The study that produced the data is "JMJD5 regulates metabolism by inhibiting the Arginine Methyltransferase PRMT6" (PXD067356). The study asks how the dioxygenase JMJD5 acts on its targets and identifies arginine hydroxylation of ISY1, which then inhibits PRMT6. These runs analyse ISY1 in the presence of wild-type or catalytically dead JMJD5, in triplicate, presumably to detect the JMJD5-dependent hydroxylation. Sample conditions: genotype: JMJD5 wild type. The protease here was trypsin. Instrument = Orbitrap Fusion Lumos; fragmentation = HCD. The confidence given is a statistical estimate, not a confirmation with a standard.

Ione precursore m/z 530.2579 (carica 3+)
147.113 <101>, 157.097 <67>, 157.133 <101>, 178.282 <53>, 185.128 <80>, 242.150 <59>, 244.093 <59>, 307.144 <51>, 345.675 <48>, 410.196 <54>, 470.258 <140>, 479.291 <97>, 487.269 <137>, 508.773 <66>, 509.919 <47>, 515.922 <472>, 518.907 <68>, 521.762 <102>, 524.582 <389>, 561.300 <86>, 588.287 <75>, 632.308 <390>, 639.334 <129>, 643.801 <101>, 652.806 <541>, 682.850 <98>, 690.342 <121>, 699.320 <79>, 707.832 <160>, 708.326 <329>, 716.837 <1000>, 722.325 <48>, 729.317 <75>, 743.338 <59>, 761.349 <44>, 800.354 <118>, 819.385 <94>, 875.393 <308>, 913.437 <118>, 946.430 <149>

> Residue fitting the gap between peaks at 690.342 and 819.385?
The interval measures 129.043 and matches glutamate (E), residue mass 129.043.

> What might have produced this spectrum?
(carb)-LQERAEEEEREK
Confidence in the match: highly likely

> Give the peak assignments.
y(1): 147.11
y(4): 561.30
y(5): 690.34
y(5)(2+): 345.68
y(6): 819.39
y(6)(2+): 410.20
y(9)(2+): 588.29
y(10)(2+): 652.81
y(11)(2+): 716.84
b(1): 157.10
y(10)-H2O(2+): 643.80
y(11)-H2O(2+): 707.83
y(11)-NH3(2+): 708.33
parent-NH3(3+): 524.58

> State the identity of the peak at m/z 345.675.
At m/z 345.675: y(5)(2+), corresponding to the last 5 residues (EEREK), charge 2+.

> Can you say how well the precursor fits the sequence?
Calculated m/z 530.2569 implies an error of +1.9 ppm.

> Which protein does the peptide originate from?
Nuclear speckle splicing regulatory protein 1 (NSRP1, Q9H0G5, Homo sapiens), residues 152 to 163.

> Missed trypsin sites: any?
2, after R4 and R10.